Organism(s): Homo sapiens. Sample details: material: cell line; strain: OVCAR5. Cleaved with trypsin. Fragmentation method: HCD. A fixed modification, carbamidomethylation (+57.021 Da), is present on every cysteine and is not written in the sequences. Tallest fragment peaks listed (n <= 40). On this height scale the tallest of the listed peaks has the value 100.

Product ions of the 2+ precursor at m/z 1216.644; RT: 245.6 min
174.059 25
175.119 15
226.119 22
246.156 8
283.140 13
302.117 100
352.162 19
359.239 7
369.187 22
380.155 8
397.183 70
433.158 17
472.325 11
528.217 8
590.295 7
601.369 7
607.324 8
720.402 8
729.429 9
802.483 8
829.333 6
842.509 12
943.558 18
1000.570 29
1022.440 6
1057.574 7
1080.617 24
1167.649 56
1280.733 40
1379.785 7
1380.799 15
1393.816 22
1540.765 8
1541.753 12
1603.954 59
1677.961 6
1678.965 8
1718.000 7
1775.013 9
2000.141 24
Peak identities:
b1 174.059
y1 175.119
int(PQ) 226.119
y2 246.156
int(PQG) 283.140
b2 302.117
y3 359.239
int(PQGN) 397.183
b3 433.158
y4 472.325
y5 601.369
int(PQGNPL) 607.324
y6 729.429
y14(2+) 802.483
b7 829.333
y7 842.509
y8 943.558
y18(2+) 1000.570
b9-NH3 1022.440
y19-NH3(2+) 1057.574
y9 1080.617
y10 1167.649
y11 1280.733
y12 1393.816
y14 1603.954
y15 1718.000
y16 1775.013
y18 2000.141
Proposed peptide: (+42.01)-MQMPQGNPLLLSHTLQELLAR
P(correct): 0.99
Molecular formula: C106H178N30O31S2
Intensity explained: 83%
Backbone bonds with an ion: 18 of 20
Order not shown by the fragments: P4-Q5, P8-L9